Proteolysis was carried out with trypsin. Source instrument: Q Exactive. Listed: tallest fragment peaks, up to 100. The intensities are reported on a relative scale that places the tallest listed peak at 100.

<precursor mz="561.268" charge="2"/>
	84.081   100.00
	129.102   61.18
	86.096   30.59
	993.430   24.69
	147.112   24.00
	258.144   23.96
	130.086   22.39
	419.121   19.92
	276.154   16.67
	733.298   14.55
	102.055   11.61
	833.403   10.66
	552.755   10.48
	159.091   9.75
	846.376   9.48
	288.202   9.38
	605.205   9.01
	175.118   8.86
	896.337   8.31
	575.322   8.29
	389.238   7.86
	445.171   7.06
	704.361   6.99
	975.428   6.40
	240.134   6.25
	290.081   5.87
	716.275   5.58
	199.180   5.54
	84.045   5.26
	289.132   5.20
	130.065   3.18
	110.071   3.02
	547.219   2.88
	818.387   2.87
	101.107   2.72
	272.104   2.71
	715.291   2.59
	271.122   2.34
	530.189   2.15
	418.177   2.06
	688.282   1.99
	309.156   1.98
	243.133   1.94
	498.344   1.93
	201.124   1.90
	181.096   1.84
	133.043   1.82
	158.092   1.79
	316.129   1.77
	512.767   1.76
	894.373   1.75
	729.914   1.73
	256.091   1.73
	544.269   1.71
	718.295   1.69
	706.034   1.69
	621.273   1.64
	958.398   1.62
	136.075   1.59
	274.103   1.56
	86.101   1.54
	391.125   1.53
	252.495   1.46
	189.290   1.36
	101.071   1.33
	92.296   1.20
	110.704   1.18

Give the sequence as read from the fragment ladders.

For precursor m/z 561.268 and charge 2+: neutral mass 1120.521 Da.

Starting from water plus a proton (19.018), the y series reads from the C-terminus:
y1 147.112: +128.094 = K
y2 276.154: +129.042 = E
y3 389.238: +113.084 = L/I
y4 575.322: +186.084 = W
y5 704.361: +129.039 = E
y6 833.403: +129.042 = E
y7 993.430: +160.027 = C(+57.02)
Subtracting the last y ion from MH+: 128.10 = K

From the N-terminus, the b series, with one proton (1.007) as its origin:
b2 289.132: +288.125 = tentatively C(+57.02) + K, order unknown
b3 418.177: +129.045 = E
b4 547.219: +129.042 = E
b5 733.298: +186.079 = W
b6 846.376: +113.078 = L/I
b7 975.428: +129.052 = E
Taking water and the last b ion from MH+ leaves 128.09 = K

The spectrum matches KC(cam)EEWIEK, whose calculated mass is 1120.522 Da. The masses do not tell L from I, so that choice is not read from the ladders.

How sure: confident, 99%
Peak identities: [(84.08, "imm K-17"), (129.10, "y1-18"), (86.10, "imm L/I"), (993.43, "y7"), (147.11, "y1"), (258.14, "y2-18"), (130.09, "y1-17"), (419.12, "internal-C(cam)EE"), (276.15, "y2"), (733.30, "b5"), (102.06, "imm E"), (833.40, "y6"), (552.76, "prec-17^2"), (159.09, "imm W"), (846.38, "b6"), (605.21, "internal-C(cam)EEW"), (575.32, "y4"), (389.24, "y3"), (445.17, "internal-EEW"), (704.36, "y5"), (975.43, "b7"), (290.08, "internal-C(cam)E"), (716.28, "b5-17"), (84.05, "imm E-18"), (289.13, "b2"), (547.22, "b4"), (818.39, "a6"), (101.11, "a1"), (272.10, "b2-17"), (715.29, "b5-18"), (271.12, "b2-18"), (530.19, "b4-17"), (418.18, "b3"), (243.13, "internal-IE"), (133.04, "imm C(cam)"), (316.13, "internal-EW"), (958.40, "b7-17")]